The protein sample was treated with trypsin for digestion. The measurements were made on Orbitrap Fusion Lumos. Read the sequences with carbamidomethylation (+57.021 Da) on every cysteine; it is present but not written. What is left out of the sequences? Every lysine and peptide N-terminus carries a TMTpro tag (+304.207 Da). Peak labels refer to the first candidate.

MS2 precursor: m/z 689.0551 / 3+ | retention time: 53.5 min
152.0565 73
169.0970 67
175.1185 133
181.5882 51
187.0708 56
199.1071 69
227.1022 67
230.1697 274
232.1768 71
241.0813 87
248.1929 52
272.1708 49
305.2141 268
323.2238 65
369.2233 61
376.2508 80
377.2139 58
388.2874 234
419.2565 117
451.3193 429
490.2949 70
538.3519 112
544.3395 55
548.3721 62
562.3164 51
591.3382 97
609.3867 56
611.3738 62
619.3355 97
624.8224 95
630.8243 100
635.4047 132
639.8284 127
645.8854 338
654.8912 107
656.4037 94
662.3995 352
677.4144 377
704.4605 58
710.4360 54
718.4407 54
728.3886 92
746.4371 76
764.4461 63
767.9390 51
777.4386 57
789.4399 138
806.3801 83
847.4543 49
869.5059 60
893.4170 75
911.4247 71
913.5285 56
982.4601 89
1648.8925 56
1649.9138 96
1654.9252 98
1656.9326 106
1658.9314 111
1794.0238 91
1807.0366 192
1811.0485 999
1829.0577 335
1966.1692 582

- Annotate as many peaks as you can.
  451.3193 (y1+ +K), 677.4144 (y3+ +PE), 419.2565 (b1+ +N), 490.2949 (b2+ +A), 619.3355 (b3+ +E), 789.4399 (b5+ +AV), 611.3738 (b6++ +K), 746.4371 (y4-H3PO4+), 645.8854 (b7-H3PO4++), 591.3382 (a3+), 305.2141 (cleaved tag)

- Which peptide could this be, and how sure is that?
  NAEAVKS(ph)PEK
Certainty: 0.99
Could also be: none

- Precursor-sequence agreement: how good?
  m/z calculated: 689.0552. Resulting error: -0.2 ppm.

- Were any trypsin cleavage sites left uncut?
  No cut occurred after K6, so the count is 1.

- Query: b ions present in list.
  b1, b2, b3, b5 and b6.